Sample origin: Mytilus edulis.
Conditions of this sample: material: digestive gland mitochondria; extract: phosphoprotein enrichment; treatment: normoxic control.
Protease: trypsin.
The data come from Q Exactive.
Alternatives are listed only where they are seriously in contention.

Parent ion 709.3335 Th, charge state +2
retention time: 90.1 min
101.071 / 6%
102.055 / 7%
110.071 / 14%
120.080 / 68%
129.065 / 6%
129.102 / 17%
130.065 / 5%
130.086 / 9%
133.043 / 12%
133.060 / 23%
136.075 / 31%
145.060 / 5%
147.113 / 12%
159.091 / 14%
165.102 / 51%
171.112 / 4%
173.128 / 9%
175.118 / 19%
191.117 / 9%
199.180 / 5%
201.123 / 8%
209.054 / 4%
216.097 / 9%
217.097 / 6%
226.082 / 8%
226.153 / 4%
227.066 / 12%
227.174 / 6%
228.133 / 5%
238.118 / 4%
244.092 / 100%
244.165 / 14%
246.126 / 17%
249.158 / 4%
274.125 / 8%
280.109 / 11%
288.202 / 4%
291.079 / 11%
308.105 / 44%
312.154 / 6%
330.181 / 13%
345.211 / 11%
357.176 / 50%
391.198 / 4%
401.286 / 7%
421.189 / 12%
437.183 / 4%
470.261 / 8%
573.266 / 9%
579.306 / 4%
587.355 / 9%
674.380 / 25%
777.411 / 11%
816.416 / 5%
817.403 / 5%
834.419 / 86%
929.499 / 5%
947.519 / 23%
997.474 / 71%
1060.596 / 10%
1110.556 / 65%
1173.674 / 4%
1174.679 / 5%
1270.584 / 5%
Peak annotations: y8 997.474, imm F 120.080, y9 1110.556, b2 308.105, imm Y 136.075, y6 674.380, y1 175.118, b3 421.189, imm C(cam) 133.043, a2 280.109, y5 587.355, imm E 102.055, y3 401.286, int(II) 227.174, int(II-CO) 199.180, int(SG) 145.060, y10 1270.584, y2 288.202, int(C[+57.0215]LY) 437.183
Leading candidate: FC[+57.0215]LYC[+57.0215]SGEIIR
Certainty: 99%
Formula: C62H96N16O18S2 | Precursor error: -0.4 ppm | Share of listed intensity explained: 39% | Bonds covered: 8 of 10 | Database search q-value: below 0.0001 | Protein: Peptidase M60 domain-containing protein (MEDL_24030, A0A8S3RKI2) | Observed mass: 1416.652 Da | Residues whose order the peaks leave open: Y4-C5, G7-E8